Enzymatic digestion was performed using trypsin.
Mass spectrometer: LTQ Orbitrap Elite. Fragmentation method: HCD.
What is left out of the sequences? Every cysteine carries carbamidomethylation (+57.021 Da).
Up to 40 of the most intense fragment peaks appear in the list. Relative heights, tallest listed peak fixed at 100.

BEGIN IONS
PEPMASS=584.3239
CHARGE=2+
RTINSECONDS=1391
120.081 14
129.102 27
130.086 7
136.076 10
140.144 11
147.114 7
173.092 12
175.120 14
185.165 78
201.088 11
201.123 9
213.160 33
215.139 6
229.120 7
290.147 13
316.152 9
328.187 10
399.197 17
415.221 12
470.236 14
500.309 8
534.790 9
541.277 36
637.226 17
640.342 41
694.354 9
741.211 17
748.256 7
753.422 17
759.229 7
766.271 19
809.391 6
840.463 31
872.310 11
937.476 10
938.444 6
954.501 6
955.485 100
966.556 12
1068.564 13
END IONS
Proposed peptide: VLDSLVAAHN[+0.9840]K
Match confidence: high
Modifications: deamidation on N10
Explained intensity: 70%
Order not fixed by the main ion series: H9-N10
Labelled peaks: 147.114 = y1; 399.197 = y3; 470.236 = y4; 541.277 = y5; 640.342 = y6; 753.422 = y7; 840.463 = y8; 955.485 = y9; 1068.564 = y10; 534.790 = y10++; 213.160 = b2; 328.187 = b3; 415.221 = b4; 129.102 = y1-H2O; 130.086 = y1-NH3; 937.476 = y9-H2O; 938.444 = y9-NH3; 185.165 = a2; 201.123 = int. SL; 229.120 = int. LD; 316.152 = int. LDS